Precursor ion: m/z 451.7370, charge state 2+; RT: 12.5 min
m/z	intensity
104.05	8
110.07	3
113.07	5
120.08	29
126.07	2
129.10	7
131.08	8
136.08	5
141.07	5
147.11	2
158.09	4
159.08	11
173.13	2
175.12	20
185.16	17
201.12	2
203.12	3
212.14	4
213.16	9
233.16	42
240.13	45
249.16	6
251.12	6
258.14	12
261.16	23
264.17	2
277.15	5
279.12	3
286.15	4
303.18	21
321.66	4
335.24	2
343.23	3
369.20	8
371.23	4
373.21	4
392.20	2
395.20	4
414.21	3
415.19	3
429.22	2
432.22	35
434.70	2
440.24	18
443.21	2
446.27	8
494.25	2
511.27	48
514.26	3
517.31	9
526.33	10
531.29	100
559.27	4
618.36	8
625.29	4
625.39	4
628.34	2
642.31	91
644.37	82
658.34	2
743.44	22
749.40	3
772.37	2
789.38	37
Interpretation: IFMAAGHR
Probability: 99%
Other possibilities: nothing close
PTMs: none | Molecular formula: C40H63N13O9S | Monoisotopic mass: 901.4592 Da | Precursor error: +0.2 ppm | Explained intensity: 42% | Protein match: Uncharacterized protein (Amuc_1988, B2UNT3) | Taxon: Akkermansia muciniphila
Interpreted peaks: y1 = 175.12, y3 = 369.20, y4 = 440.24, y5 = 511.27, y6 = 642.31, y6^2 = 321.66, y7 = 789.38, y7^2 = 395.20, b2 = 261.16, b3 = 392.20, y1-NH3 = 158.09, y5-NH3 = 494.25, y6-NH3 = 625.29, a2 = 233.16, internal-FM-CO = 251.12, internal-FM = 279.12, M immonium = 104.05, H immonium = 110.07, F immonium = 120.08
Apparently also in the isolation window: GTVIVEGAR/2 at m/z 451.26, with b2 = 159.08, b3 = 258.14, y3 = 303.18, b4 = 371.23, y4 = 432.22, y5 = 531.29, y6 = 644.37, y7 = 743.44

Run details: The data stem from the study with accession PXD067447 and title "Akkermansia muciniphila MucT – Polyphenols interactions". The material is from Akkermansia muciniphila ATCC BAA-835. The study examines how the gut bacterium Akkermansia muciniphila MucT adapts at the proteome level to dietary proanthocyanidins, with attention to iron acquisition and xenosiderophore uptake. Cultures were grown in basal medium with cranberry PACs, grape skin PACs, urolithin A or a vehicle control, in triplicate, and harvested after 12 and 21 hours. The protease used was trypsin. Fragmentation was carried out by HCD, with Orbitrap Exploris 480 as the instrument.